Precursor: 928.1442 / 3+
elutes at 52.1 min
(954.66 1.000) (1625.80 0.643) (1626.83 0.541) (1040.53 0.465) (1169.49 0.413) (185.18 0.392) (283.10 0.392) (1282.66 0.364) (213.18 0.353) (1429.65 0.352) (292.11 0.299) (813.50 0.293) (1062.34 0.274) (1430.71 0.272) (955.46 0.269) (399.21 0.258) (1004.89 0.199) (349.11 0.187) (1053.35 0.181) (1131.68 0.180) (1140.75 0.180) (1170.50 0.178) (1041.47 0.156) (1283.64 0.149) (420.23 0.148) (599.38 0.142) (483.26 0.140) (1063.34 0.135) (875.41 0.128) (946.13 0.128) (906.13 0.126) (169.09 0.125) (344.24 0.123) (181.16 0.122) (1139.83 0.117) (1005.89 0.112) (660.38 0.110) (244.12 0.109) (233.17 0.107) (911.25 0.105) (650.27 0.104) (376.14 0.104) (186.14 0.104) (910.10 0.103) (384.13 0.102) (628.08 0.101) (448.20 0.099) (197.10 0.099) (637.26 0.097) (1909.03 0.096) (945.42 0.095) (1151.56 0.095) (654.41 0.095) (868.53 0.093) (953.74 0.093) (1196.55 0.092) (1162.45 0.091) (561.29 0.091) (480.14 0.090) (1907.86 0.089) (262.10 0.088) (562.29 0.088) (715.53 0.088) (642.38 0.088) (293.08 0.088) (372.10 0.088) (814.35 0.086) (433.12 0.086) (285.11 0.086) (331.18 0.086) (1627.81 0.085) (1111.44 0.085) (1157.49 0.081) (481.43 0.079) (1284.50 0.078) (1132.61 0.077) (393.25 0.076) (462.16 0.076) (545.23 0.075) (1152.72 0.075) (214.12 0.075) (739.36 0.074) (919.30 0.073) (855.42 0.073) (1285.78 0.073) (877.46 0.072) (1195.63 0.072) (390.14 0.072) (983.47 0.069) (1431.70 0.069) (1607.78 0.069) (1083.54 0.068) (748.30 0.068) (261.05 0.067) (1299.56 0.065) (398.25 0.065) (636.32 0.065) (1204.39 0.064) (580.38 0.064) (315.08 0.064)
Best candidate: VIYQGVNTPGQPVFLEGQQQSLHN[Deamidated]K
How sure: probable
Other contenders: -
Modified residues: deamidation on N24
Molecular formula: C124H192N34O39
Theoretical neutral mass: 2781.4086 Da
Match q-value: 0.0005
Precursor neutral mass: 2781.411 Da
Interpreted peaks: y17^2 = 954.66, y14 = 1625.80, y14 iso1 = 1626.83, y9 = 1040.53, y10 = 1169.49, a2 = 185.18, y11 = 1282.66, b2 = 213.18, y12 = 1429.65, y14^2 = 813.50, y19^2 = 1062.34, y12 iso1 = 1430.71, y3 = 399.21, y18^2 = 1004.89, y10 iso1 = 1170.50, y9 iso1 = 1041.47, y11 iso1 = 1283.64, y5 = 599.38, b8 = 875.41, y16^2 = 906.13, b6 = 660.38, y2-H2O = 244.12, b3 = 376.14, b12^2 = 628.08, y17 iso1 = 1909.03, y10-H2O = 1151.56, y15-H2O^2 = 868.53, b5 = 561.29, y17 = 1907.86, y2 = 262.10, y12^2 = 715.53, b6-H2O = 642.38, y20^2 = 1111.44, b11 = 1157.49, y10-H2O iso1 = 1152.72, y7 = 855.42, y23^2 = 1285.78, y15^2 = 877.46, y8 = 983.47, y14-H2O = 1607.78, b20-H2O^2 = 1083.54, y22^2 = 1204.39

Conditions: The sample comes from Homo sapiens. Sample conditions: material: skeletal muscle biopsy; clinical group: healthy (no neuromuscular disorder); extract: whole tissue protein lysate, tryptic digest. Enzyme: trypsin. Acquisition details: instrument Orbitrap Fusion Lumos, fragmentation HCD. Fragments were measured at unit resolution, so match them within 0.5 m/z.